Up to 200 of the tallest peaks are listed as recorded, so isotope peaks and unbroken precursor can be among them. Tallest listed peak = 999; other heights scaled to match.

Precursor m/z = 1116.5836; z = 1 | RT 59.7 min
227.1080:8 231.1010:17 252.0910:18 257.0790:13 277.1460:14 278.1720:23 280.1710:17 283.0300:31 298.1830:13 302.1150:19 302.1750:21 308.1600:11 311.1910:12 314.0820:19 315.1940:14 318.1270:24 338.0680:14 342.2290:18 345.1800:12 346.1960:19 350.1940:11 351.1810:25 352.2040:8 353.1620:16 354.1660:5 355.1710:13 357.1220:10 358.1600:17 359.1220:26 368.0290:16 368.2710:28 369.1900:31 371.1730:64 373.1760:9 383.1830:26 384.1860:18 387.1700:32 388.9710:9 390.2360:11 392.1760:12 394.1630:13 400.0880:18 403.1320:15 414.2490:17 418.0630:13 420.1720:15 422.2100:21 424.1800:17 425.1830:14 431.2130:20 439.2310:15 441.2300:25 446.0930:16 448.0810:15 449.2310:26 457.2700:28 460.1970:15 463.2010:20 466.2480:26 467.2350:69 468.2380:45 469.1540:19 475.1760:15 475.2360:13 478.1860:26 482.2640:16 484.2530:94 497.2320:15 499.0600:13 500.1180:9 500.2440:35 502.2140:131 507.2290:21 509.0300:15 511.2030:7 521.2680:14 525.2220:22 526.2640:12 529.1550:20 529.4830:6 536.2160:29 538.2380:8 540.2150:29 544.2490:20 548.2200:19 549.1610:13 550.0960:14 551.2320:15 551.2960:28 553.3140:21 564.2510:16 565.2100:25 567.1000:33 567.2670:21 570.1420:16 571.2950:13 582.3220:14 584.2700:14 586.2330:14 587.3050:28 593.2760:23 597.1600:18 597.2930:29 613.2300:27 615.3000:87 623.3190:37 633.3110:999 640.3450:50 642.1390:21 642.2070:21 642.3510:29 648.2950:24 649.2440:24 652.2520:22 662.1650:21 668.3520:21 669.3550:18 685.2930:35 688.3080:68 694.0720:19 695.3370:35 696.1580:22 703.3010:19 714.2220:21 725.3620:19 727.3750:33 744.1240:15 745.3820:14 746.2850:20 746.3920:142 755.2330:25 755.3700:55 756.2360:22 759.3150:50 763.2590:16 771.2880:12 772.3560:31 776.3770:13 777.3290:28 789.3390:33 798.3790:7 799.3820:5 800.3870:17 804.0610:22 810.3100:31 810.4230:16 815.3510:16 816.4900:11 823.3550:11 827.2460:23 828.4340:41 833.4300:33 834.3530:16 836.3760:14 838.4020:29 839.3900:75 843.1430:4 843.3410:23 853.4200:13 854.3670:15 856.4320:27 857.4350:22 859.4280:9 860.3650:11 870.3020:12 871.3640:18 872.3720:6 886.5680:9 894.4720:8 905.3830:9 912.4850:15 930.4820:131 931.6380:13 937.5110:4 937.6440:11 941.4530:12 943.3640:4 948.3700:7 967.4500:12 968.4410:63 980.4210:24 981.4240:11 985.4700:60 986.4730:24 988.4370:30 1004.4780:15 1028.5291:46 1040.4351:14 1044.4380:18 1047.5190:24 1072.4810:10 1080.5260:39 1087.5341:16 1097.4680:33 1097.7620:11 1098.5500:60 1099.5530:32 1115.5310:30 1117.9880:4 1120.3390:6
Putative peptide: WPSLPSSTEL, 90%
Mods: none | Elemental formula: C51H77N11O17 | Bonds covered: 8 of 9 | From protein: Golgi reassembly-stacking protein 1 (GORASP1, Q9BQQ3) | Location: 324-333 | Taxon: Homo sapiens | Precursor neutral mass: 1115.576 Da
Fragment assignments: [(449.23, "y4"), (633.31, "y6"), (746.39, "y7"), (833.43, "y8"), (930.48, "y9"), (371.17, "b3"), (484.25, "b4"), (668.35, "b6"), (755.37, "b7"), (856.43, "b8"), (985.47, "b9"), (431.21, "y4-H2O"), (615.30, "y6-H2O"), (912.49, "y9-H2O"), (838.40, "b8-H2O"), (967.45, "b9-H2O"), (640.35, "a6"), (727.38, "a7"), (828.43, "a8"), (1098.55, "parent-H2O"), (231.10, "internal TE"), (280.17, "internal PSL-H2O"), (298.18, "internal PSL"), (318.13, "internal STE"), (373.18, "internal PSST"), (482.26, "internal PSLPS"), (502.21, "internal PSSTE"), (669.36, "b6 isotope"), (857.44, "b8 isotope"), (986.47, "b9 isotope"), (1099.55, "parent-H2O isotope")]

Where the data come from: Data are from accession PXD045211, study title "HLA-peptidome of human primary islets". Sample organism: Homo sapiens. Sample conditions: material: pancreatic islets; clinical group: non-diabetic donor; treatment: none (untreated); extract: HLA class I-bound peptides (W6/32 immunoprecipitation). Peptides analyzed as is, no protease digest. The mass spectrometer used for acquisition was timsTOF SCP.